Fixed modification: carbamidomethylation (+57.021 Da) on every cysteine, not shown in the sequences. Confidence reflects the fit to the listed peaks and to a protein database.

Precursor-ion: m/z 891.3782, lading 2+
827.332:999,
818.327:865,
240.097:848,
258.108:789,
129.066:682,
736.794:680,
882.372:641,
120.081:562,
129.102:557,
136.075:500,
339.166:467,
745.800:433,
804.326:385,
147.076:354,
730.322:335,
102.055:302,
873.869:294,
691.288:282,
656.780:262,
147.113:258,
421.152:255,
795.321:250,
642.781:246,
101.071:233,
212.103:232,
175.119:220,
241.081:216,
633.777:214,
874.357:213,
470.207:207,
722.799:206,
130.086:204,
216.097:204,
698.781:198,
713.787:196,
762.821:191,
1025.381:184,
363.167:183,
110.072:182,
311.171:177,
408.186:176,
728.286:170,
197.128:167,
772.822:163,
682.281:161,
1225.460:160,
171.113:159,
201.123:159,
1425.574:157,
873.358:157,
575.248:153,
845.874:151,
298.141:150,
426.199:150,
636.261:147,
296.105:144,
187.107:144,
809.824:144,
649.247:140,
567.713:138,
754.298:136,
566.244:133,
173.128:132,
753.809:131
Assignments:
y1 +K	147.113
y3 +CY	470.207
y5 +PY	730.322
y9	1225.460
y11 +SL	1425.574
y12 2+ +V	762.821
b2 +EQ	258.108
b7	795.321
y1-H2O	129.102
y1-NH3	130.086
b2-H2O	240.097
b2-NH3	241.081
b3-H2O	339.166
b4-H2O	426.199
a1	102.055
precursor-H2O 2+	882.372
int PYC	421.152
immonium Q	101.071
immonium Y	136.075
Plausible peptides:
- EQVSLAEWAPYCYK and a calcium ion in place of two protons (+37.947 Da), position not fixed by the fragments - probable, 90%
Neutral mass: 1780.742 Da

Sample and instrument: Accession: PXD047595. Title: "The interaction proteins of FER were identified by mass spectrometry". The sample originates from Arabidopsis thaliana. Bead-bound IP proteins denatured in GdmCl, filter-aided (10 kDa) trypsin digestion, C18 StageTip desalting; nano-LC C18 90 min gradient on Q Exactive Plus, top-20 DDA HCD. Sample details: genotype: FER-GFP transgenic; treatment: FER-GFP pull-down. The digest was prepared with trypsin. Run on Q Exactive Plus, fragmented with HCD.